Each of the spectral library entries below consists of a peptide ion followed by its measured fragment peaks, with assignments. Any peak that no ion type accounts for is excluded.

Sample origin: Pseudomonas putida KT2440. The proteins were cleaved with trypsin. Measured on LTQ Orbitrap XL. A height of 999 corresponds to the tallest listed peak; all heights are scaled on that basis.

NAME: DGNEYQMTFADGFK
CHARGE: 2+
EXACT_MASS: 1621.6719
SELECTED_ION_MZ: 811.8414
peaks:
	120.08;257 "F immonium"
	129.10;406 "y1-H2O"
	136.08;232 "Y immonium"
	147.11;134 "y1"
	173.05;64 "b2"
	244.09;310 "internal NE"
	269.09;126 "b3-H2O"
	287.10;440 "b3"
	351.20;520 "y3"
	388.15;58 "a4"
	399.11;61 "b4-NH3"
	416.14;547 "b4"
	466.23;147 "y4"
	537.26;319 "y5"
	684.33;273 "y6"
	785.38;663 "y7"
	916.42;999 "y8"
	1027.46;338 "y9-NH3"
	1044.48;699 "y9"
	1207.54;775 "y10"
Match confidence: secure, 99%